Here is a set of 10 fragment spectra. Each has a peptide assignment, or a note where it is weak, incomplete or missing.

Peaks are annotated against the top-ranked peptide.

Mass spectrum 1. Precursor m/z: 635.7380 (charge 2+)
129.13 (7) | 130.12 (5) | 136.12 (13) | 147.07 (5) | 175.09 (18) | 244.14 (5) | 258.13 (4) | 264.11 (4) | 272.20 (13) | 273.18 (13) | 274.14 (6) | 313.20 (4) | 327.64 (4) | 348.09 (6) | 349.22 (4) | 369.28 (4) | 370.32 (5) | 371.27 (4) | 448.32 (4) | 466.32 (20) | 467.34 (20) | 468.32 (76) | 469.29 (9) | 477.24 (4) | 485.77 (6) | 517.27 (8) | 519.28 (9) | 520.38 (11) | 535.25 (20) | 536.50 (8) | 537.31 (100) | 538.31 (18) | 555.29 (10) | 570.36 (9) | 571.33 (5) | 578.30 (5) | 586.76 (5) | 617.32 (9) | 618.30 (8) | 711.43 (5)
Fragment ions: no assignments
Best hit: none found

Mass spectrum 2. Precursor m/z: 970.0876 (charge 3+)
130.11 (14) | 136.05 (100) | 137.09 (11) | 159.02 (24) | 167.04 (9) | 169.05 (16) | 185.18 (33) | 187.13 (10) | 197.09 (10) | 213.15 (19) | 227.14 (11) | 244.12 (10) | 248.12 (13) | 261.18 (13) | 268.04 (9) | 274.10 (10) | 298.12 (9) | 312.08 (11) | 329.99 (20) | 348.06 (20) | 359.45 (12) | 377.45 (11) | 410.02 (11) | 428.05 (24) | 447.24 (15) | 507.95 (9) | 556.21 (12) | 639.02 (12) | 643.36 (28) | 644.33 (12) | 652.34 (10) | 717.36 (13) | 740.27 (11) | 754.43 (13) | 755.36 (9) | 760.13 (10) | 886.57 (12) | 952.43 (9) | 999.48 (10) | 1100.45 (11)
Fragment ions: no assignments
Best hit: unknown

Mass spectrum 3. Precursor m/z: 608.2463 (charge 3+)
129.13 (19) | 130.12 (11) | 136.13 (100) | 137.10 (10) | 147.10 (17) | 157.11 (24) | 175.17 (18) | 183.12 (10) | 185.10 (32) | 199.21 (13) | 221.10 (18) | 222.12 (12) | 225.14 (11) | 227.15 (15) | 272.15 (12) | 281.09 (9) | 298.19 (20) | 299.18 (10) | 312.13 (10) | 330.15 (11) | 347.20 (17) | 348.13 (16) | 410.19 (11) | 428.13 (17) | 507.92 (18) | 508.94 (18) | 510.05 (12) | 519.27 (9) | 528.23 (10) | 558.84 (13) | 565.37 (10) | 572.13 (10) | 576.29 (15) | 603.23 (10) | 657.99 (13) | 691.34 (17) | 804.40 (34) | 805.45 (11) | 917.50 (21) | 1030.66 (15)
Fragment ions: y1 +K at 147.10, b5 at 603.23, y1-H2O at 129.13, b6-H3PO4 at 576.29, b8-H3PO4 at 804.40, imm(Y) at 136.13, b8-H3PO4+i at 805.45
Best hit: MNS[Phospho]SCADILLFAS[Phospho]YK
Estimated probability: 55%
Runners-up: MNSS[Phospho]CADILLFAS[Phospho]YK, 40%
From protein: Pre-mRNA-processing-splicing factor 8 (Prpf8, Q99PV0)
Residues: 1622-1636

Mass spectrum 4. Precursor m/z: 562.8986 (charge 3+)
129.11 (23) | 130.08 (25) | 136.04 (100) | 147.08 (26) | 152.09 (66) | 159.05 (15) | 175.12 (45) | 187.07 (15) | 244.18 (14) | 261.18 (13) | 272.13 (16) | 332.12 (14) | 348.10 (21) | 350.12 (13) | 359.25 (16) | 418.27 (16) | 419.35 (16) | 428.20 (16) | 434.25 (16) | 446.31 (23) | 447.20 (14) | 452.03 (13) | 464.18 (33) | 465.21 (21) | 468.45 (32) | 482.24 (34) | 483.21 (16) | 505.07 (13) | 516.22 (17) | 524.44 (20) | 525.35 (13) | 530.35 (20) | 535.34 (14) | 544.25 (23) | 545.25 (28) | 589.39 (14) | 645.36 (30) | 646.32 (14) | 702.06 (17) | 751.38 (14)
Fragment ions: y1 +R at 175.12, y4 +GSY at 482.24, b2 +SA at 159.05, b9²⁺ at 524.44, y4-H2O at 464.18, y14-H3PO4²⁺ at 751.38, parent-H3PO4³⁺ at 530.35, imm(Y) at 136.04
Best hit: SAQLS[Phospho]EVAT[Phospho]GTGSYR
Estimated probability: 25%
Runners-up: SAQLS[Phospho]EVATGTGS[Phospho]YR, 15%; SAQLS[Phospho]EVATGT[Phospho]GSYR, 10%; SAQLSEVAT[Phospho]GTGS[Phospho]YR, 5%

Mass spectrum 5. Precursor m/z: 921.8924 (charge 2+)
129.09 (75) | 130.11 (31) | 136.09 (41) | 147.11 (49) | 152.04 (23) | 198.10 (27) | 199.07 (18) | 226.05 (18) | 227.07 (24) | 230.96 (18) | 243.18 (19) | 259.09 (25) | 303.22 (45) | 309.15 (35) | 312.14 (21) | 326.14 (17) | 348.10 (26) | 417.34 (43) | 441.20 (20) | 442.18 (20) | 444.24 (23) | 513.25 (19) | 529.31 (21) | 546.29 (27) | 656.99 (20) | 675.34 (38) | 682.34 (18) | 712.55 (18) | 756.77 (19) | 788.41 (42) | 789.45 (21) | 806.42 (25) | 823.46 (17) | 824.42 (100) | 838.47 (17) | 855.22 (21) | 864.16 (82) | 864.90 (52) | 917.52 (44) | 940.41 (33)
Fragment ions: y1 +K at 147.11, y3 +GV at 303.22, y4 +N at 417.34, y5 +E at 546.29, y6 +E at 675.34, y7 +I at 788.41, y8 +E at 917.52, y1-H2O at 129.09, y5-NH3 at 529.31, b2-H2O at 198.10, b3-H2O at 326.14, b4-H2O at 441.20, b4-NH3 at 442.18, y7+i at 789.45
Best hit: QSQDGS[Phospho]DKEIEENGVK
Estimated probability: 85%
From protein: 17S U2 SnRNP complex component HTATSF1 (Htatsf1, Q8BGC0)
Residues: 555-570
Order not shown by the fragments: Q1-K8, G14-V15

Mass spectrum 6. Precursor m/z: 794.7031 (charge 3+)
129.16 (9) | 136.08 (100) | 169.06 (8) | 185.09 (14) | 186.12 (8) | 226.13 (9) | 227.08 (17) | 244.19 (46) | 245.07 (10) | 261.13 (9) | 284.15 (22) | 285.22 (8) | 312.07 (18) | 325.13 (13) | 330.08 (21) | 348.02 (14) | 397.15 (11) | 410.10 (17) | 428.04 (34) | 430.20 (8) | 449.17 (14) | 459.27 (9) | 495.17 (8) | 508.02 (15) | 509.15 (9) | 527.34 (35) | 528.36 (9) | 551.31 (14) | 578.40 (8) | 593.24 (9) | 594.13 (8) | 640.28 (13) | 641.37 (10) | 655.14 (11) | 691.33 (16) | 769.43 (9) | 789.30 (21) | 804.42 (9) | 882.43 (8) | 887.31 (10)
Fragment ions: no assignments
Best hit: no confident match

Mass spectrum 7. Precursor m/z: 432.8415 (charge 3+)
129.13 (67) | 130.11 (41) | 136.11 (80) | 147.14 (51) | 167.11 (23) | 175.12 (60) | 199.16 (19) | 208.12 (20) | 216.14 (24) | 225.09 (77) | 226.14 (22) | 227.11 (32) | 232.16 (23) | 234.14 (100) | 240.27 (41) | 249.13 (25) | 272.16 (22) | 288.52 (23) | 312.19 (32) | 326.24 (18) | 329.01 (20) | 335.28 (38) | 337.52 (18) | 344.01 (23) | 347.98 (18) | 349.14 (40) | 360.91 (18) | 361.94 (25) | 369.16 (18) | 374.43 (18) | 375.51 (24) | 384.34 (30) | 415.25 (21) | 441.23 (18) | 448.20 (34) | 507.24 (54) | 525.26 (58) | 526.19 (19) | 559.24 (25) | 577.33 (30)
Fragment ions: y1 +K at 147.14, y2 +S at 234.14, y3 +D at 349.14, y3²⁺ at 175.12, y4 +V at 448.20, y5 +E at 577.33, b2 +SH at 225.09, b4 +SG at 369.16, b7²⁺ +SS[Phospho]P at 360.91, y1-H2O at 129.13, y2-H2O at 216.14, y5-H2O at 559.24, b6²⁺ or b3 at 312.19
Best hit: SHSGSS[Phospho]PEVDSK
Estimated probability: 50%
Runners-up: SHSGS[Phospho]SPEVDSK, 40%; SHS[Phospho]GSSPEVDSK, 5%
From protein: Serine/arginine repetitive matrix protein 2 (Srrm2, Q8BTI8)
Residues: 1533-1544

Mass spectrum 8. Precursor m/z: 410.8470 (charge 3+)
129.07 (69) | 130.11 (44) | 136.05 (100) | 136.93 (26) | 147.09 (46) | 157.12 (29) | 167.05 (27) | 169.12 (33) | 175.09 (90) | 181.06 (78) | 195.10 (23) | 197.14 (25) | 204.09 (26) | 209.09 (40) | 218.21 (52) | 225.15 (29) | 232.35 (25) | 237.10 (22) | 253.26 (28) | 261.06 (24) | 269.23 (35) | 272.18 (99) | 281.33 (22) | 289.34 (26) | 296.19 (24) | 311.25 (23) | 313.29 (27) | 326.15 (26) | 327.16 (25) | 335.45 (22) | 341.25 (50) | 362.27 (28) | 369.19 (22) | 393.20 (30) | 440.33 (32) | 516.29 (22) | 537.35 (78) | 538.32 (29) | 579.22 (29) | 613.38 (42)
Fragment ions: y1 +R at 175.09, y2 +P at 272.18, y1-H2O at 157.12, y3-H3PO4 at 341.25, y4-H3PO4 at 440.33, b3-H2O at 326.15
Best hit: QQSHDPVS[Phospho]PR
Estimated probability: 95%
From protein: WW domain-containing adapter protein with coiled-coil (Wac, Q924H7)
Residues: 504-513
Order not shown by the fragments: Q1-S8

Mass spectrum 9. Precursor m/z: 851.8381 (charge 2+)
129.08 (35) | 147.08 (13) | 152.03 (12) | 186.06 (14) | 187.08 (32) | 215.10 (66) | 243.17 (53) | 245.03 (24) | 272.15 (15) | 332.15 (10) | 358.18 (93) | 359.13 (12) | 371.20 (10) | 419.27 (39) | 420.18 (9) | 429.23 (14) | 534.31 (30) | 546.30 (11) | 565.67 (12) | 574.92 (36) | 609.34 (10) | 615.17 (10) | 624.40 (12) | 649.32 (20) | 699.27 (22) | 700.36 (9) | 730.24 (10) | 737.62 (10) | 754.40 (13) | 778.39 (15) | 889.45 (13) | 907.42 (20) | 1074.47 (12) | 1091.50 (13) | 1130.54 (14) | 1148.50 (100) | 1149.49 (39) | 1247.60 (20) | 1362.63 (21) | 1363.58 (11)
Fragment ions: no assignments
Best hit: no confident match

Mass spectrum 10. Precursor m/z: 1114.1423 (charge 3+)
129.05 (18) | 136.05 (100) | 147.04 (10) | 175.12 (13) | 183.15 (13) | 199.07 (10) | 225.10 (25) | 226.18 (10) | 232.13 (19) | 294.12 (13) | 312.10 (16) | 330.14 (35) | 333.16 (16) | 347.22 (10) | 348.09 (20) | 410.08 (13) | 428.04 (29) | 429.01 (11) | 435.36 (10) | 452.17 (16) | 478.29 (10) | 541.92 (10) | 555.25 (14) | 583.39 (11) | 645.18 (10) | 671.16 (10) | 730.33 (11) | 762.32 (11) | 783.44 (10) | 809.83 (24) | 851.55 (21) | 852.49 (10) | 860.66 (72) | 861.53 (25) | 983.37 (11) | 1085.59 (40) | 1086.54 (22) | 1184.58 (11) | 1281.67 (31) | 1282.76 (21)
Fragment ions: no assignments
Best hit: unknown

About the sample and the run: Organism(s): Mus musculus. Data were collected on Orbitrap Fusion Lumos. Fragment m/z values are accurate only to about 0.5.